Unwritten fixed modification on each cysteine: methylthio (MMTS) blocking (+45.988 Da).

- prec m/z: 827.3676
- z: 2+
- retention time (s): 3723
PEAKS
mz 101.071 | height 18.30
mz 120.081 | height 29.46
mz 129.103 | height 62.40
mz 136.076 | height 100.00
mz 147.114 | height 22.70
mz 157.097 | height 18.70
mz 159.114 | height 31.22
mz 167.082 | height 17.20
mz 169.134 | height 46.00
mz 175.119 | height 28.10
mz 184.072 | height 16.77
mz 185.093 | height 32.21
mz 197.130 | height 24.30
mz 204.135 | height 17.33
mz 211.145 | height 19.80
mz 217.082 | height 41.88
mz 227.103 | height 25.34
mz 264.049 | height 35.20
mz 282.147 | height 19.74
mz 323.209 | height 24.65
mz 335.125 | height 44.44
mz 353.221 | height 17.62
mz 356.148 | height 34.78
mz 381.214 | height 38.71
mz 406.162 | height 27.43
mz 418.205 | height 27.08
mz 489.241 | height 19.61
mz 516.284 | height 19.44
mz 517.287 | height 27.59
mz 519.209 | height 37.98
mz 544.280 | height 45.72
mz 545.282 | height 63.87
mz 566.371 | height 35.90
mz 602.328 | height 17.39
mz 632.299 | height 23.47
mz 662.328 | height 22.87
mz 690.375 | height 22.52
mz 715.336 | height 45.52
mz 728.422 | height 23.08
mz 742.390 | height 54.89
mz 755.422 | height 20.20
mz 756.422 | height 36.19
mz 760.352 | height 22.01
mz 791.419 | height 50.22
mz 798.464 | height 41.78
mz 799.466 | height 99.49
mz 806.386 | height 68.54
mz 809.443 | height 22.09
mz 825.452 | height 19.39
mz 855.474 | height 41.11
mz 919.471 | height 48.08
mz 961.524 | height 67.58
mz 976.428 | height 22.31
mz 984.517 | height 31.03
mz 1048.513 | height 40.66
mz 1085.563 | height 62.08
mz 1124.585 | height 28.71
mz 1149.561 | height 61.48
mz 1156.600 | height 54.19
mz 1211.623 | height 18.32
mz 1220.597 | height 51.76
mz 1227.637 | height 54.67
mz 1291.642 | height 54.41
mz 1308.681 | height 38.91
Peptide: GCGVAATELGM[Oxidation]LAGADR, probability 90%
Chemical formula: C65H112N20O24S3 | Theoretical neutral mass: 1652.7320 Da | Share of listed intensity explained: 32% | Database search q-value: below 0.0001 | Measured neutral mass: 1652.721 Da
Annotated peaks: y1 +R = 175.119; y4 +GAD = 418.205; y5 +A = 489.241; y6 +L = 602.328; y8 +GM[Oxidation] = 806.386; y9 +L = 919.471; y10 +E = 1048.513; y11 +T = 1149.561; y12 +A = 1220.597; y13 +A = 1291.642; b3 +GCG = 264.049; y8-CH4SO = 742.390; y9-CH4SO = 855.474; y10-CH4SO = 984.517; y11-CH4SO = 1085.563; y12-CH4SO = 1156.600; y13-CH4SO = 1227.637

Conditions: The specimen is from Saccharomyces cerevisiae. The study screens AMPylated (and phosphorylated) proteins in yeast mitochondria from wild-type cells and cells lacking the SelO-family AMPylase Fmp40. Percoll-purified mitochondria from both strains were analysed label-free, alongside Trx3-myc pull-downs from both backgrounds. A role for Atp16 serine 29 modification in ATP synthase coupling was then tested with point mutants. Recorded for this sample: material: mitochondria; method: Orbitrap Exploris 480, DDA positive mode. The peptides result from digestion with trypsin.